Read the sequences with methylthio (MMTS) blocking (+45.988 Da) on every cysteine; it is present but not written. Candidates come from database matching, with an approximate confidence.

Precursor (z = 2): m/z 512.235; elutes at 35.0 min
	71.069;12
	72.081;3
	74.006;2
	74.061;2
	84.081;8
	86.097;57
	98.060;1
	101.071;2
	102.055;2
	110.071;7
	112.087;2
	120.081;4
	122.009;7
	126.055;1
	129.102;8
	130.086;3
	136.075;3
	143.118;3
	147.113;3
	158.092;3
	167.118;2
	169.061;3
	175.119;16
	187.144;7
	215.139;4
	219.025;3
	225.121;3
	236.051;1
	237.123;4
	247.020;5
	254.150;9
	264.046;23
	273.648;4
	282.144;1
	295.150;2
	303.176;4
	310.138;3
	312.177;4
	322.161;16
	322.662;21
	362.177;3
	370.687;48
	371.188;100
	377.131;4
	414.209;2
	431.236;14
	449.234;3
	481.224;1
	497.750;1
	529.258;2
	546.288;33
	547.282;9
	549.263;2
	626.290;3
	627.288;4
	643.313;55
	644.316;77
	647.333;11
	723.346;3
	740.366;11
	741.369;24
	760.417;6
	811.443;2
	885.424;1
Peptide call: CNLTPHHR
Confidence in the match: high, 99%
Modifications: only the fixed ones | Theoretical neutral mass: 1022.4538 Da | Share of listed intensity explained: 28% | From protein: Glutamate--tRNA ligase, cytoplasmic (GUS1, P46655) | Protein positions: 364-371 | Observed mass: 1022.455 Da | Residues the ladder does not order: C1-N2
Fragment ions: 86.097 (imm(L/I)) | 546.288 (y4) | 264.046 (b2) | 175.119 (y1) | 647.333 (y5) | 110.071 (imm(H)) | 122.009 (a1) | 760.417 (y6) | 247.020 (b2-NH3) | 312.177 (y2) | 273.648 (y4^2) | 377.131 (b3) | 158.092 (y1-NH3) | 449.234 (y3) | 295.150 (y2-NH3) | 74.061 (imm(T)) | 112.087 (imm(R-NH3)) | 529.258 (y4-NH3) | 236.051 (a2)

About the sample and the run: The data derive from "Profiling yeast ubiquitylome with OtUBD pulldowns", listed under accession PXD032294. Sample origin: Saccharomyces cerevisiae. Recorded for this sample: material: whole cell lysate, affinity pulldown eluate; medium: YPD; time: mid-exponential phase. The protease used was trypsin. The instrument was Q Exactive.